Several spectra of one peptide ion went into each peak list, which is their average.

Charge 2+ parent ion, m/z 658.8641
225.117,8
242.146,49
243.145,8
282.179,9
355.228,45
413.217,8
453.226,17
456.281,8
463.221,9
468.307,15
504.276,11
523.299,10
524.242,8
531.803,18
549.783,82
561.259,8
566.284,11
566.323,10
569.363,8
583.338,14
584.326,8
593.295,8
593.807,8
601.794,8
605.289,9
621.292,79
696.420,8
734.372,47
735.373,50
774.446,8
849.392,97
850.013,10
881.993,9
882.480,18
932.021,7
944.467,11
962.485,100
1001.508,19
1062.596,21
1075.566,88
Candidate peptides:
* IQLIDLPDFSR - very high
Elemental formula: C60H97N15O18
Share of listed intensity explained: 60%
Cleavages seen: 6 of 10
Labelled peaks:
* 225.117 = b2-17
* 242.146 = b2
* 243.145 = b2 iso1
* 355.228 = b3
* 468.307 = b4
* 524.242 = y4
* 583.338 = b5
* 593.807 = y10-17^2+
* 621.292 = y5
* 696.420 = b6
* 734.372 = y6
* 849.392 = y7
* 944.467 = y8-18
* 962.485 = y8
* 1075.566 = y9

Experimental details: Sample species: Zea mays. The spectra were recorded with CID fragmentation.